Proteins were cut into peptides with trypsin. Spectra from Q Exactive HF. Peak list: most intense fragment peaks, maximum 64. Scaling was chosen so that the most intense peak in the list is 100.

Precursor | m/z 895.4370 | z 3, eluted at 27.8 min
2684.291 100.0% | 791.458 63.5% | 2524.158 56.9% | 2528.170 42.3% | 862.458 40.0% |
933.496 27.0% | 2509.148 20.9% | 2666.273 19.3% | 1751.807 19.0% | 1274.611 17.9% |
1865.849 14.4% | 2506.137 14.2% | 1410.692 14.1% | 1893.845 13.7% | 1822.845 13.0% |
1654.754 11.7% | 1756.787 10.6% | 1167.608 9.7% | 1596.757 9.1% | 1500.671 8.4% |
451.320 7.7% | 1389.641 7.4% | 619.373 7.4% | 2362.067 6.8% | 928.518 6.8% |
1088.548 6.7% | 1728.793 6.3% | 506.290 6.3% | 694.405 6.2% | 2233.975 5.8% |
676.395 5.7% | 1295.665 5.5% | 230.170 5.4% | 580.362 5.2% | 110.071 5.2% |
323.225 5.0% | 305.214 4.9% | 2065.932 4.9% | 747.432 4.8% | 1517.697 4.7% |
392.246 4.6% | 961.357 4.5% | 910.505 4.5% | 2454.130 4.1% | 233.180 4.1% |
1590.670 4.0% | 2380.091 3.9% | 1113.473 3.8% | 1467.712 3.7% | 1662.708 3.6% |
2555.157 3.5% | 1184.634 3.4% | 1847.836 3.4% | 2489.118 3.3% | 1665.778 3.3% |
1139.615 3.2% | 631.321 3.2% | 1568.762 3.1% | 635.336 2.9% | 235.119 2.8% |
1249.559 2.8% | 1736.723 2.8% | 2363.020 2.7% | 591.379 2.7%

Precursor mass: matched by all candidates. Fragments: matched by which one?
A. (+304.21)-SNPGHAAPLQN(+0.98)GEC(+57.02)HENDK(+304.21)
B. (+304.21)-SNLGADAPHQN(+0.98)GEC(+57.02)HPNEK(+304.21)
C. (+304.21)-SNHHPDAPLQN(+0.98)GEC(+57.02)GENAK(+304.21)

B, that is, (+304.21)-SNLGADAPHQN(+0.98)GEC(+57.02)HPNEK(+304.21). How many b and y ions match? 4 for A, 28 for B and 4 for C.

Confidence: secure, 99%
Peak assignments:
110.07 imm. H
235.12 int. PH
305.21 tag ion
392.25 b1
451.32 y1
506.29 b2
580.36 y2
591.38 a3
619.37 b3
676.40 b4
694.41 y3
747.43 b5
791.46 y4
862.46 b6
910.51 y5-H2O
928.52 y5
933.50 b7
1088.55 y6
1139.62 a9
1167.61 b9
1274.61 y8
1295.67 b10
1389.64 y9
1410.69 b11
1467.71 b12
1500.67 y10-NH3
1517.70 y10
1568.76 a13
1596.76 b13
1654.75 y11
1728.79 a14
1751.81 y12
1756.79 b14
1822.85 y13
1865.85 a15
1893.85 b15
2065.93 y16
2233.98 b18
2684.29 precursor